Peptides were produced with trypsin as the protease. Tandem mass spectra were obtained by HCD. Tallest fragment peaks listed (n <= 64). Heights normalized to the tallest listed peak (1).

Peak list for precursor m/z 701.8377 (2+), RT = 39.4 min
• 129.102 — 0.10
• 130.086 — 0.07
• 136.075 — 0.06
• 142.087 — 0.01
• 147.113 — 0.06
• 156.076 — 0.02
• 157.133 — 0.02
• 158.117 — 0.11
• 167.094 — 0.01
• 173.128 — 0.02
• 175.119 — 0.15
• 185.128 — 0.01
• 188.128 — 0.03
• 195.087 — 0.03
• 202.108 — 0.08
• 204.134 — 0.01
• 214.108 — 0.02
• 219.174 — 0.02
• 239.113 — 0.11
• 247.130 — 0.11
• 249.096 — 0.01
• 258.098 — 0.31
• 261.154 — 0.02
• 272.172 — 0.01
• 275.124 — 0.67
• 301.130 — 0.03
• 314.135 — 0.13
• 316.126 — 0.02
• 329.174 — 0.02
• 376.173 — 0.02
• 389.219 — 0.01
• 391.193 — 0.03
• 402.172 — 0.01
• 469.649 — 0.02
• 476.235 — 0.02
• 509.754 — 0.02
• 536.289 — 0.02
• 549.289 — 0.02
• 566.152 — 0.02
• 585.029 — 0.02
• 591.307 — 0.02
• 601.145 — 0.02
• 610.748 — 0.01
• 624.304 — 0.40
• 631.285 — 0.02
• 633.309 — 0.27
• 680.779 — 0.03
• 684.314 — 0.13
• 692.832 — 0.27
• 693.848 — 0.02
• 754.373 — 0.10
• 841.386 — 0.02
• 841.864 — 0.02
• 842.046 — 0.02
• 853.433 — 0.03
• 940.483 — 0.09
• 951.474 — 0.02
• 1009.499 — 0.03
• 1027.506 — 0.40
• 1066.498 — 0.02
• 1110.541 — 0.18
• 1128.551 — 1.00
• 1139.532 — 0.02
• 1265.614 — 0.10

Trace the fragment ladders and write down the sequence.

For the precursor at m/z 701.8377 in charge state 2+, the neutral mass is 1401.661 Da.

y ladder (C-terminus first), start = water + proton (19.018):
y1 175.119: +156.101 = R
y3 391.193: +216.074 = a gap that could be D + T, or E + S
y5 591.307: +200.114 = a gap that could be L/I + S, or T + V
y6 754.373: +163.066 = Y
y7 853.433: +99.060 = V
y9 1027.506: +174.073 = possibly S + S
y10 1128.551: +101.045 = T
y11 1265.614: +137.063 = H
Step from the final y ion to the whole peptide (MH+): 137.05 = H

The b series is read from the N-terminus and starts from a proton (1.007):
b2 275.124: +274.117 = possibly H + H
b3 376.173: +101.049 = T

Sequence with mass gaps: HHT{174.073}VY{200.114}{216.074}R.

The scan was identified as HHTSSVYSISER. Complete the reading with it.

174.073 = SS (calculated 174.064)
200.114 = SI (calculated 200.116)
216.074 = SE (calculated 216.075)
The peptide's calculated mass is 1401.664 Da.

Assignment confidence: high, 99%
Labelled peaks: y10 = 1128.551, b2 = 275.124, y11-H2O++ = 624.304, y9 = 1027.506, parent-H2O++ = 692.832, y11++ = 633.309, y10-H2O = 1110.541, y1 = 175.119, a2 = 247.130, internal-HT = 239.113, y11 = 1265.614, y6 = 754.373, imm Y = 136.075, y9-H2O = 1009.499, y7 = 853.433, y3 = 391.193, b3 = 376.173, y5 = 591.307